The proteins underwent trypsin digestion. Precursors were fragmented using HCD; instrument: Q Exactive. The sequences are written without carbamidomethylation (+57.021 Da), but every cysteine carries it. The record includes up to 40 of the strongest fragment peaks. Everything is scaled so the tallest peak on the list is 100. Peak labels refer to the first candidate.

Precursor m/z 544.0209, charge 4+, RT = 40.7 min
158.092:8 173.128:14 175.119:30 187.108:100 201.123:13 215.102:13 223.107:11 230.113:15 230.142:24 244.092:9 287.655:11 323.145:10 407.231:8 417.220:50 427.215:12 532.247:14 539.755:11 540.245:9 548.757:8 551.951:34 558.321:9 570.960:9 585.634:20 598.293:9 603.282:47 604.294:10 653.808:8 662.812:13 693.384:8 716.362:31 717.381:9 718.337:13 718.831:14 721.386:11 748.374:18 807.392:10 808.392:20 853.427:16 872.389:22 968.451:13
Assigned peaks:
y1	175.119
y4	417.220
y5	532.247
y6	603.282
y7	716.362
y8	853.427
y8(2+)	427.215
y9	968.451
y10(2+)	548.757
y11(2+)	598.293
y12(2+)	662.812
b5	558.321
b6	721.386
y1-17	158.092
y10-17(2+)	540.245
y12-18(2+)	653.808
y13-17(2+)	718.337
prec-17(4+)	539.755
internal TQ	230.113
internal QD	244.092
Best candidate: KLTQSYQEVQDHLADGANR
Conf.: confident
PTMs: none
Monoisotopic mass: 2172.0560 Da
Matched intensity: 47%
Bond coverage: 12 of 18
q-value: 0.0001
Observed mass: 2172.054 Da